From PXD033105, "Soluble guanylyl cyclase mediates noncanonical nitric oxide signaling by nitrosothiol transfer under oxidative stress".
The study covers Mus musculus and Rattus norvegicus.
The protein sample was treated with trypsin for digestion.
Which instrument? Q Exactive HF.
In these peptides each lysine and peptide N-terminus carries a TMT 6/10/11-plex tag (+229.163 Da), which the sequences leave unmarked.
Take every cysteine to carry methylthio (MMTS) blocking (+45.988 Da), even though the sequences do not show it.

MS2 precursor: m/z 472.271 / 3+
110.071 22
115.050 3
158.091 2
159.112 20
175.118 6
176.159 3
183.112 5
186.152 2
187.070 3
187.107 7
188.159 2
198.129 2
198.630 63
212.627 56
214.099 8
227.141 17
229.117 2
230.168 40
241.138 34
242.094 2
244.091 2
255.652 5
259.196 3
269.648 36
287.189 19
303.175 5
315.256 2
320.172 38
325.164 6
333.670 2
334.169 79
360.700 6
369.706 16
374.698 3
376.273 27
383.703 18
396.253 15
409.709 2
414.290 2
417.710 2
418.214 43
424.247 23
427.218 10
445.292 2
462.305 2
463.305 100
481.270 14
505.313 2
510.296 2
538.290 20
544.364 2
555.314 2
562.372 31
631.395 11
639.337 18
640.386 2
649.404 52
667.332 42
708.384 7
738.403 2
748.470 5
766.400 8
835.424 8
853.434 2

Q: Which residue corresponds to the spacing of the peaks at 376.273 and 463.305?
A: For a gap of 87.032, the match is serine (S), with residue mass 87.032.

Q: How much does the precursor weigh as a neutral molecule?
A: (m/z − 1.00728) × 3 = 1413.791 Da.

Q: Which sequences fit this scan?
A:
#1 GHGGEVSVSK	0.99

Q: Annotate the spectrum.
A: y2 at 463.31, b5++ at 334.17, b2++ at 212.63, y4 at 649.40, b7-H2O++ at 418.21, b5 at 667.33, tag ion at 230.17, b4++ at 269.65, b3++ at 241.14, y3 at 562.37, y1 at 376.27, b2 at 424.25, imm. H at 110.07, b4 at 538.29, internal VS-CO at 159.11, b1 at 287.19, b6++ at 383.70, a5 at 639.34, a2 at 396.25, b3 at 481.27, y4-H2O at 631.40, b7++ at 427.22, b6 at 766.40, b7-H2O at 835.42, internal VS at 187.11, b5-H2O++ at 325.16, y5 at 748.47, a1 at 259.20, b6-H2O++ at 374.70, internal GE at 187.07, internal GG at 115.05, a6 at 738.40, internal EV at 229.12, y2-H2O at 445.29, b7 at 853.43, y3-H2O at 544.36, internal GGE at 244.09, a4 at 510.30

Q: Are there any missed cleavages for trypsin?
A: None present.